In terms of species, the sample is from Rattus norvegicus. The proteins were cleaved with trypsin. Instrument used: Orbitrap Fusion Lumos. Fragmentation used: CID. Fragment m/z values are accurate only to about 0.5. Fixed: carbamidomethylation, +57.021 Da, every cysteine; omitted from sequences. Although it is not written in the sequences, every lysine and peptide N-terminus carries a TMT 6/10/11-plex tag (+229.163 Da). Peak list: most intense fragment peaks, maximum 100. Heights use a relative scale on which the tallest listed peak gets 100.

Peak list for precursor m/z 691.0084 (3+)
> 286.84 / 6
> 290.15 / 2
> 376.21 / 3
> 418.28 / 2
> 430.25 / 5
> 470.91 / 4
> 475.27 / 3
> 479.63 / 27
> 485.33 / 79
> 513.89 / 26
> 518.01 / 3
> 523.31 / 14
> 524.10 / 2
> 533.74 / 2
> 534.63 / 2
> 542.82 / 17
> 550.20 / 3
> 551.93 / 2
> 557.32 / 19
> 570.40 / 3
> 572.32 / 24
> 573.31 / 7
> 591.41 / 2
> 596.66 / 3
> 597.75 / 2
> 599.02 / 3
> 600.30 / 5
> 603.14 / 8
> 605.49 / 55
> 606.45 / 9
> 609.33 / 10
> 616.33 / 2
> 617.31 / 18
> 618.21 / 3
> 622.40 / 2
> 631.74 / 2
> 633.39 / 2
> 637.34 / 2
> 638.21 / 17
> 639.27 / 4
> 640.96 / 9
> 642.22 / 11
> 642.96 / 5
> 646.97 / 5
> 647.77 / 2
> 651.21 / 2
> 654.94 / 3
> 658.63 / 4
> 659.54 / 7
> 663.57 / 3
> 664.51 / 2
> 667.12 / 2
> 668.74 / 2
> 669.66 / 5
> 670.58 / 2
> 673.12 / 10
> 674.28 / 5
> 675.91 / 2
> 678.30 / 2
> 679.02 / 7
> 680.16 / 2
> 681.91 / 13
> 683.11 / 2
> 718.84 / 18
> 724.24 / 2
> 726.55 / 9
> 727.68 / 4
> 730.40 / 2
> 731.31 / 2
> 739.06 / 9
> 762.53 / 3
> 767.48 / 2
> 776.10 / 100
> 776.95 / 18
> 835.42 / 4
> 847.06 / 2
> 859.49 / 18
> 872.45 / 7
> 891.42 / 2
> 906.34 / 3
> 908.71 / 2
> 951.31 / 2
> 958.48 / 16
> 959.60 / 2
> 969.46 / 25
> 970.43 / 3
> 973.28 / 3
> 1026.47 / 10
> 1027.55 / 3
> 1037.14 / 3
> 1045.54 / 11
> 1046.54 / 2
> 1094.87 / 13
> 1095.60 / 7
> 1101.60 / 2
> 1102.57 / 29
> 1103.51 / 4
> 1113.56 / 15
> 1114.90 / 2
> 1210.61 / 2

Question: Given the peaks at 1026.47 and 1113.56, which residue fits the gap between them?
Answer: The gap equals 87.09 and corresponds to serine (S), which has a residue mass of 87.03.

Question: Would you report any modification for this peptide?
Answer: Nope.

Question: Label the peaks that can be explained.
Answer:
290.15: y2
617.31: y5
872.45: y8
969.46: y9
485.33: y9^2
1026.47: y10
513.89: y10^2
1113.56: y11
557.32: y11^2
616.33: b4
859.49: b6
958.48: b7
1045.54: b8
523.31: b8^2
1102.57: b9
776.10: b14^2
891.42: b16^2
542.82: b9-18^2
718.84: b13-18^2
618.21: y5 iso1
959.60: b7 iso1
970.43: y9 iso1
1046.54: b8 iso1
1103.51: b9 iso1

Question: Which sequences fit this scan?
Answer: GLTDDQVSGPPSAPTEDR
Probability correct: 99%
Alternatives: none

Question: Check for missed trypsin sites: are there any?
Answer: No site was missed.

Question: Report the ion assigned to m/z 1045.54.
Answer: That's b8 at m/z 1045.54, in other words the first 8 residues (GLTDDQVS), charge 1+.